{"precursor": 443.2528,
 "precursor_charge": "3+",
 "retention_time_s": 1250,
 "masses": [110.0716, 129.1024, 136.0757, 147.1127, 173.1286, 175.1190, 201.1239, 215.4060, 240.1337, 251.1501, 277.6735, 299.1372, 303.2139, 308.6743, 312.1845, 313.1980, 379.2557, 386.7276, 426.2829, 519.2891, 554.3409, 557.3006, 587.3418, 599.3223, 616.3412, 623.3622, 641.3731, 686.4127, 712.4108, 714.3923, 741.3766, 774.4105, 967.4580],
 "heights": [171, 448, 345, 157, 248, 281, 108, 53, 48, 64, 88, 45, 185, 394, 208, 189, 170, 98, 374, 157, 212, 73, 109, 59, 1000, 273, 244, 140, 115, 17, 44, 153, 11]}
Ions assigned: 175.1190 [y1 +R], 303.2139 [y2 +K], 519.2891 [y4 +SE], 616.3412 [y5 +P], 308.6743 [y5^2+], 774.4105 [y7 +SA], 313.1980 [b3 +RGV], 426.2829 [b4 +L], 554.3409 [b5 +Q], 277.6735 [b5^2+], 641.3731 [b6 +S], 712.4108 [b7 +A], 623.3622 [b6-H2O], 312.1845 [b6-H2O^2+]
First choice: RGVLQSAPSEKR
Posterior probability: 0.99
PTMs: none
Error: -0.2 ppm
Share of listed intensity explained: 62%
Cleavages seen: 8 of 11
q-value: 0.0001
Source protein: Ankyrin repeat domain-containing protein 11 (Ankrd11, E9Q4F7)
Residues: 601-612
Residues whose order the peaks leave open: R1-V3, S9-E10

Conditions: The sample was taken from Mus musculus. Recorded for this sample: material: nuclear extract; extract: GFP-trap immunoprecipitate. The protease used was trypsin. How were the spectra acquired? On Q Exactive HF-X, using HCD.